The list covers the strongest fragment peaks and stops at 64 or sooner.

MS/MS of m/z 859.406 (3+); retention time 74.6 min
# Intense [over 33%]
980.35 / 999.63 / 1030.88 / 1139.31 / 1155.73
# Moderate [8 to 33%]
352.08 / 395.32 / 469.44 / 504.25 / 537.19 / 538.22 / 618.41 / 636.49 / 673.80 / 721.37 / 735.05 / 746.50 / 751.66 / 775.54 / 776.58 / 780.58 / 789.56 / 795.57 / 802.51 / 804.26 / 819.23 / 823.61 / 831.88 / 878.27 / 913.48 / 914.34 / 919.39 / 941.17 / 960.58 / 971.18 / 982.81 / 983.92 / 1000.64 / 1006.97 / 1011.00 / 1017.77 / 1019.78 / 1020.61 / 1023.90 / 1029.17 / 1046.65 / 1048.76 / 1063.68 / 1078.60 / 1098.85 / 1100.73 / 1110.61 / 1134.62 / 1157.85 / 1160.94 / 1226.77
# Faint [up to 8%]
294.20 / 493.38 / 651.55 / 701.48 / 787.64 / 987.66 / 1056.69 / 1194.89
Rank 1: ADIGC[+57.0215]TPGSGRDYAGVFTDAGLTFK
How sure: very high, 99%
Formula: C112H170N30O38S
Share of listed intensity explained: 50%
Cleavages seen: 11 of 24
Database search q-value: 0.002
Observed mass: 2575.196 Da
Order not fixed by the main ion series: A1-I3, P7-Y13, G15-V16, F17-T18, A20-L22, F24-K25
What each peak is: 999.63 (y9), 980.35 (y19²⁺), 1139.31 (y22²⁺), 1155.73 (y11), 1030.88 (y20²⁺), 636.49 (y6), 751.66 (y7), 780.58 (b16-H2O²⁺), 1110.61 (y21²⁺), 618.41 (b6), 913.48 (b18²⁺), 1226.77 (y12), 971.18 (b19²⁺ or y19-H2O²⁺), 1000.64 (y9 iso1), 789.56 (b16²⁺), 395.32 (y3), 294.20 (y2)

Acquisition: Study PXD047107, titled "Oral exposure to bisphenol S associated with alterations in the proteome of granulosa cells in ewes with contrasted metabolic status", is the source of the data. The material is from Ovis aries. Sample details: strain: Ile-de-France; material: granulosa cells from preovulatory follicles; fraction: gel band 2. The proteins underwent trypsin digestion. Acquired on LTQ Orbitrap Velos. Fragments were measured at unit resolution, so match them within 0.5 m/z.